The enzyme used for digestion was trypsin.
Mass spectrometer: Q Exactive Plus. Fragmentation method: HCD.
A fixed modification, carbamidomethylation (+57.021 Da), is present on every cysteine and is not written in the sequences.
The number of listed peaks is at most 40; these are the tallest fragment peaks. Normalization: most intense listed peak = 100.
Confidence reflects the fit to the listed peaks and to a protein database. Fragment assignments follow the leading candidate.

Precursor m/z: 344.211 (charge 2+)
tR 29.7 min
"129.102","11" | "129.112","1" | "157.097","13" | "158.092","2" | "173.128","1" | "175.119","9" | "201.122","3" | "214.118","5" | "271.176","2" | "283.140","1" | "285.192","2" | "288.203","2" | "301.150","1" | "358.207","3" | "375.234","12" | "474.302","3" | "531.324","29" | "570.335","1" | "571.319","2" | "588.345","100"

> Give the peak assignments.
129.102 a2, 129.112 imm(R), 157.097 b2, 158.092 y1-NH3, 173.128 int. SL-CO, 175.119 y1, 201.122 int. SL, 214.118 b3, 271.176 y2-NH3, 288.203 y2, 301.150 int. GGVS, 358.207 y3-NH3, 375.234 y3, 474.302 y4, 531.324 y5, 570.335 y6-H2O, 571.319 y6-NH3, 588.345 y6

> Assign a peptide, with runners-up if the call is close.
VGGVSLR
Posterior probability: 0.99

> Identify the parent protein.
Uncharacterized protein (AXG93_2912s1190, A0A176WFY5), residues 139 to 145 (not unique: other genes encoding it, 2).

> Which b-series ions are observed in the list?
b2 and b3.

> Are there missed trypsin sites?
Zero missed sites.

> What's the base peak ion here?
At m/z 588.345 the ion is y6, which denotes the last 6 residues (GGVSLR), charge 1+.